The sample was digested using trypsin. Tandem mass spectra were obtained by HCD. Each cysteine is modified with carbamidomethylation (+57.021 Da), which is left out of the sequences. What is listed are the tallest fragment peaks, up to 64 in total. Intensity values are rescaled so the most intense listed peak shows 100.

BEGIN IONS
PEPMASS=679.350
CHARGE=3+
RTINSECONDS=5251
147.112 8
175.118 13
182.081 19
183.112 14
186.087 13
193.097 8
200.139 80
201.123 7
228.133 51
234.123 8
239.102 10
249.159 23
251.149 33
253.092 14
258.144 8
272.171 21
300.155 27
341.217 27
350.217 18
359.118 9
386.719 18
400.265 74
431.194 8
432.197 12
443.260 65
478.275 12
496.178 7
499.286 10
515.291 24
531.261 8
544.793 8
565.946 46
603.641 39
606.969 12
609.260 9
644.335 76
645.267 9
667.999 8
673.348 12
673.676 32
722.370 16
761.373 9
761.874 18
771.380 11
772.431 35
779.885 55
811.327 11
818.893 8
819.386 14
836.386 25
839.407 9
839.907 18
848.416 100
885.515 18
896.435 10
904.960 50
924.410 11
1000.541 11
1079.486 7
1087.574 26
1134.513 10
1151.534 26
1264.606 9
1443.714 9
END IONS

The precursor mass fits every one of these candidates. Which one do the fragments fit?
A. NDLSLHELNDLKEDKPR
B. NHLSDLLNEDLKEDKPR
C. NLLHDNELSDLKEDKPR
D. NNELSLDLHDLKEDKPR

Candidate C, NLLHDNELSDLKEDKPR. The number of matched b and y ions is 14 for A, 14 for B, 23 for C and 14 for D.

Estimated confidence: 99%
Fragment annotation: 175.12 (y1 +R), 272.17 (y2 +P), 400.27 (y3 +K), 515.29 (y4 +D), 644.34 (y5 +E), 772.43 (y6 +K), 386.72 (y6(2+)), 885.52 (y7 +L), 443.26 (y7(2+)), 1000.54 (y8 +D), 1087.57 (y9 +S), 722.37 (y12(2+) +NEL), 779.89 (y13(2+) +D), 848.42 (y14(2+) +H), 565.95 (y14(3+)), 904.96 (y15(2+) +L), 603.64 (y15(3+)), 228.13 (b2 +NL), 341.22 (b3 +L), 478.28 (b4 +H), 836.39 (b7 +DNE), 1151.53 (b10 +LSD), 1264.61 (b11 +L), 761.37 (b13(2+) +KE), 818.89 (b14(2+) +D), 771.38 (y13-NH3(2+)), 839.41 (y14-H2O(2+)), 839.91 (y14-NH3(2+)), 896.44 (y15-NH3(2+)), 1134.51 (b10-NH3), 200.14 (a2), 673.35 (p-H2O(3+)), 673.68 (p-NH3(3+)), 183.11 (int. LS-H2O), 201.12 (int. LS), 251.15 (int. LH), 253.09 (int. HD), 258.14 (int. KE), 359.12 (int. DNE), 496.18 (int. HDNE)